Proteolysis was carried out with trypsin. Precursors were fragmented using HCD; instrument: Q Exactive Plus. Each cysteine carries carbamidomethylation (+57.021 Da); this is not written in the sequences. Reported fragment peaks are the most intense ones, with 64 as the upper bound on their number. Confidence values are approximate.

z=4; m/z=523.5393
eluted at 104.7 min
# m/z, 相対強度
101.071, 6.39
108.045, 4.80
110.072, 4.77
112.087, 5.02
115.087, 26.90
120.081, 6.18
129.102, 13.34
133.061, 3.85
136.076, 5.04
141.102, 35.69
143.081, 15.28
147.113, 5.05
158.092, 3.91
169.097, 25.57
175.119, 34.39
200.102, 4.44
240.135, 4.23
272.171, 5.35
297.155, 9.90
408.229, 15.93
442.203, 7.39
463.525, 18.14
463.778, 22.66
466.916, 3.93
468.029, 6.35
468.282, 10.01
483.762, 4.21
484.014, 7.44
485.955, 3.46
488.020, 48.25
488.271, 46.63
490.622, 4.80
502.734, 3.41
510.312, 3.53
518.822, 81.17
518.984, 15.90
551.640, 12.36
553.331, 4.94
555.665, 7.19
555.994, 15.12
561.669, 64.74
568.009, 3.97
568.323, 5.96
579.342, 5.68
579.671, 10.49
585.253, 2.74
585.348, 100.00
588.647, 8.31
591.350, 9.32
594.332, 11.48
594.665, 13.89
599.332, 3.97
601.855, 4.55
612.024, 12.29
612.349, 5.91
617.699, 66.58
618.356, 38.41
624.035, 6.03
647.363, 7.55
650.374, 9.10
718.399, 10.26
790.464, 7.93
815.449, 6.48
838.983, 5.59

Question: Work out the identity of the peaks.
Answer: y1 +R 175.119; y9²⁺ 518.822; y14³⁺ 551.640; y15³⁺ +Q 594.332; y17⁴⁺ +PA 488.020; b2 +AA 143.081; b3 +P 240.135; y1-NH3 158.092; y9-NH3²⁺ 510.312; y10-H3PO4²⁺ 553.331; y11-H3PO4²⁺ 601.855; a2 115.087; internal-PAQ 297.155; imm Q 101.071; imm R-NH3 112.087; y17⁴⁺ 13C 488.271; y15³⁺ 13C 594.665

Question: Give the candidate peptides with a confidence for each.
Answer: AAPAQVRPPS[Phospho]PGNIRPVKR
Probability: 99%